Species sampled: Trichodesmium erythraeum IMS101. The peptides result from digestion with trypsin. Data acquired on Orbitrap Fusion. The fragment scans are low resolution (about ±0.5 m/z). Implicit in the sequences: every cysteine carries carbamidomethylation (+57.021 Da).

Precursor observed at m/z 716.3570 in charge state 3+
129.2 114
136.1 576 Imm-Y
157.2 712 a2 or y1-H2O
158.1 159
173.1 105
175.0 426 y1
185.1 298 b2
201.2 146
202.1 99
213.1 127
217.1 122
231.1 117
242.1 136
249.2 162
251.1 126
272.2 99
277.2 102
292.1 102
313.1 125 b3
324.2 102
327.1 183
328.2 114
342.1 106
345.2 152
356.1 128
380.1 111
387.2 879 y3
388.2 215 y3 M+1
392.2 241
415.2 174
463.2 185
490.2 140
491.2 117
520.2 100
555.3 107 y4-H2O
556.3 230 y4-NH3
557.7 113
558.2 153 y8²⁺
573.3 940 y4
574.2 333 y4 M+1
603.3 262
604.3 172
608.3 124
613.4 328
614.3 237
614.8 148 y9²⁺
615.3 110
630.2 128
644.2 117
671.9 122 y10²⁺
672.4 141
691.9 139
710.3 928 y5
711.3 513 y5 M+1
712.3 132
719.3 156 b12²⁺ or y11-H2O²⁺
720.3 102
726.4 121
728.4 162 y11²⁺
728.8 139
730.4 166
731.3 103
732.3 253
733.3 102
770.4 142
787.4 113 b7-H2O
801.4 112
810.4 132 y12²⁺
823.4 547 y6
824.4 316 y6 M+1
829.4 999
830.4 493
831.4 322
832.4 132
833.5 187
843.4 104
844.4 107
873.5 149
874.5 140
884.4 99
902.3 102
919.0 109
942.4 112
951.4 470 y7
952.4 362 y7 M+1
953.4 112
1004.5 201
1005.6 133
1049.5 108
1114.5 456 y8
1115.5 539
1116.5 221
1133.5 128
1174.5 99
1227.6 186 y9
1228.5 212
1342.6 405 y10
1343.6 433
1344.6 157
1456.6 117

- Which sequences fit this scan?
  * ALQTDYIDLYQIHWPDR	very strong, 99%

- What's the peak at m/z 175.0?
  The signal at m/z 175.0 corresponds to y1, namely the last residue (R), charge 1+.

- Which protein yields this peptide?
  Protein tas (Tery_2669, Q111G2), residues 119 to 135.

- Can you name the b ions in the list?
  b2 and b3.